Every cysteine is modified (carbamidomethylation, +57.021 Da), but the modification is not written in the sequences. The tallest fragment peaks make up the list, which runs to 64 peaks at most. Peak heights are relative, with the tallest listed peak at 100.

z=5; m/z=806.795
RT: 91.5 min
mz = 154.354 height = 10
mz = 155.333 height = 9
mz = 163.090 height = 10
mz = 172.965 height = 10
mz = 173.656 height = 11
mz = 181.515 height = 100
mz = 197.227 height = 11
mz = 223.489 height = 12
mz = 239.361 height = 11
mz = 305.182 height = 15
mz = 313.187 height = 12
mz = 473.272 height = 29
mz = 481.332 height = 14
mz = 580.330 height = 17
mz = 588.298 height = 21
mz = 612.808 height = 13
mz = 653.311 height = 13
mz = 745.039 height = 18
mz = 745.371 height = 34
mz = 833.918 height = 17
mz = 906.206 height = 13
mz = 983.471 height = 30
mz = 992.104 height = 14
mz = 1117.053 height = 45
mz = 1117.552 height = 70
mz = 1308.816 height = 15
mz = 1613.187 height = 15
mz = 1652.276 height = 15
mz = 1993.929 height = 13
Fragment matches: 305.182 (y3); 473.272 (y5); 588.298 (y6); 745.039 (y20^3); 745.371 (y20^3 isotope); 983.471 (y17^2); 1117.053 (y20^2); 1117.552 (y20^2 isotope)
Top hit: ASVGAGFLFPLVGSMMTMPGLPTRPCFYDIDIDPATGK
Chance of being right: 60%
Next best: none
Neutral mass: 4028.939 Da

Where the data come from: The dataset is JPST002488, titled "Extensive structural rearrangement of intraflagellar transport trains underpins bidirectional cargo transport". The sample derives from Chlamydomonas reinhardtii. Experimental condition: strain: CC-4422 (dhc1b-3, mt+); genotype: dhc1b-3 temperature-sensitive dynein-2 heavy chain mutant; material: cilia; treatment: 34 °C for 10 hours, in situ DSSO cross-linking; medium: Tris-acetate-phosphate (TAP); extract: DSSO cross-linked peptides, size exclusion chromatography fraction; fraction: SEC B2. Digestion protease: trypsin. These spectra were measured on Orbitrap Eclipse.